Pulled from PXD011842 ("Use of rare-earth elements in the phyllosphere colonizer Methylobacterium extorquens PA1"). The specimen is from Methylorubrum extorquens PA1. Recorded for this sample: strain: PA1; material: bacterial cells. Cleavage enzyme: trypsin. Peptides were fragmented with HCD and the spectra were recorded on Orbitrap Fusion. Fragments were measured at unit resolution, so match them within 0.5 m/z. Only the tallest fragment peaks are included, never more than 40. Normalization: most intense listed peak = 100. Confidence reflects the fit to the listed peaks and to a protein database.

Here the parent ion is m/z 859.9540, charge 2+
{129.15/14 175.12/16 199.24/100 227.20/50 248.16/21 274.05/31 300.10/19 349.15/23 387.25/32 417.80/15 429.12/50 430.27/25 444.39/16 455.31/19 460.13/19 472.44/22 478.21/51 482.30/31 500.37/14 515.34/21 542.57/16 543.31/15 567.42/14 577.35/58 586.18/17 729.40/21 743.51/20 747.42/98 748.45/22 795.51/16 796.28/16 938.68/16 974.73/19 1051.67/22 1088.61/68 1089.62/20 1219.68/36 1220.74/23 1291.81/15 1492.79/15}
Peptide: LLSDAMNNLGLVETTK - confident
Theoretical neutral mass: 1717.8920 Da | Mass error: +0.8 ppm | Backbone bonds with an ion: 10 of 15 | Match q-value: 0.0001
Matched peaks:
| m/z | ion |
|---|---|
| 248.16 | y2 |
| 349.15 | y3 |
| 478.21 | y4 |
| 577.35 | y5 |
| 747.42 | y7 |
| 974.73 | y9 |
| 1088.61 | y10 |
| 1219.68 | y11 |
| 1492.79 | y14 |
| 227.20 | b2 |
| 429.12 | b4 |
| 500.37 | b5 |
| 129.15 | y1-H2O |
| 729.40 | y7-H2O |
| 482.30 | b5-H2O |
| 199.24 | a2 |
| 748.45 | y7 isotope |
| 1089.62 | y10 isotope |
| 1220.74 | y11 isotope |